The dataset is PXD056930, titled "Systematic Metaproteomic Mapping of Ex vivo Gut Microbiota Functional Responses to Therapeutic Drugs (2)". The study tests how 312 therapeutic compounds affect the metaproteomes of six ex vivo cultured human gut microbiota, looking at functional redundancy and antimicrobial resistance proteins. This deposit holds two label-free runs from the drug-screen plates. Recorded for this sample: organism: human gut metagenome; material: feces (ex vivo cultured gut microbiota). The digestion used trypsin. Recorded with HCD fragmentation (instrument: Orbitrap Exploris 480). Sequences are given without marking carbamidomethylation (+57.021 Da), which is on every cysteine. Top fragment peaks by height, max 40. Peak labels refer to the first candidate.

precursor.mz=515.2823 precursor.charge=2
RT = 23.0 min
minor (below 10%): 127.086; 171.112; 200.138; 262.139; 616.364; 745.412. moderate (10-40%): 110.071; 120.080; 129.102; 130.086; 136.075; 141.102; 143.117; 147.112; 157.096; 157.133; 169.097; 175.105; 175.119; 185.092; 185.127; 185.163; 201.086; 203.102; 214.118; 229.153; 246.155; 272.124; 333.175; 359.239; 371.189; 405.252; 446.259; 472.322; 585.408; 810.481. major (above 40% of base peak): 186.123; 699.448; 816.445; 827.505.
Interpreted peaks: 129.102 (y1-H2O), 130.086 (y1-NH3), 147.112 (y1), 186.123 (a2), 214.118 (b2), 262.139 (y2), 272.124 (internal AEA), 333.175 (y3), 371.189 (internal VAEA), 446.259 (y4), 616.364 (y6), 745.412 (y7), 816.445 (y8)
ID: NVAEAVIADK (0.99)
Modified residues: none
Formula: C44H76N12O16
Theoretical neutral mass: 1028.5502 Da
Precursor error: -0.2 ppm
Explained intensity: 42%
Cleavages seen: 7 of 9
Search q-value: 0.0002
Observed mass: 1028.550 Da
Order taken from the database: N1-V2, A5-V6
Probable second peptide in the scan: TTQNLIIAR (2+, m/z 515.31): 175.119 (y1), 203.102 (b2), 246.155 (y2), 359.239 (y3), 472.322 (y4), 585.408 (y5), 699.448 (y6), 827.505 (y7)